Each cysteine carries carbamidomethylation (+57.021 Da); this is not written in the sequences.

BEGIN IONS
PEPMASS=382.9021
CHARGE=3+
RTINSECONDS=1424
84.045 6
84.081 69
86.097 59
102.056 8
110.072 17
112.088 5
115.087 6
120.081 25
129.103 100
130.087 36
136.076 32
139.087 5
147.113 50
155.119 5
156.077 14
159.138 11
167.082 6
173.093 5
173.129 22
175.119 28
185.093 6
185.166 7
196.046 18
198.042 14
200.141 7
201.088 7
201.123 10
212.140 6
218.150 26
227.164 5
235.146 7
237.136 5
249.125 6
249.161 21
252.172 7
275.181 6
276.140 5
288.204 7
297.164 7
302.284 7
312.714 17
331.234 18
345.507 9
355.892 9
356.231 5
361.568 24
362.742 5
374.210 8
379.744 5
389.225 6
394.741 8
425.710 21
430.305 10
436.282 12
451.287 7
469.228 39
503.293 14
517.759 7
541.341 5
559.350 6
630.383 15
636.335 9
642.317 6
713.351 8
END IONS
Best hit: M(+15.99)KLKAEVLAK, confident, 99%
PTMs: oxidation on M1
Elemental formula: C51H95N13O14S
Calculated mass: 1145.6842 Da
Matched intensity: 50%
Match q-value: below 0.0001
Species: Ectocarpus siliculosus
Measured neutral mass: 1145.684 Da
Residues whose order the peaks leave open: M1-K2
Fragment assignments: 84.045: imm. E-H2O | 84.081: imm. K-NH3 | 86.097: imm. L/I | 102.056: imm. E | 129.103: y1-H2O+ | 130.087: y1-NH3+ | 147.113: y1+ | 200.141: y2-H2O+ | 201.123: y2-NH3+ | 212.140: b2-CH4SO+ | 218.150: y2+ | 276.140: b2+ | 331.234: y3+ | 361.568: precursor-CH4SO+++ | 379.744: y7++ | 389.225: b3+ | 430.305: y4+ | 436.282: y8++ | 541.341: y5-H2O+ | 559.350: y5+ | 630.383: y6+

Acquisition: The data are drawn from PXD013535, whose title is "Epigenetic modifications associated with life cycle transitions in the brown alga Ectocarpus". Material from Ectocarpus siliculosus was analysed. Sample details: strain: Ec32; material: histones from isolated nuclei; extract: acid-extracted histones, SDS-PAGE gel band, protease digest. enzyme=trypsin. MS instrument: Q Exactive HF-X | fragmentation: HCD.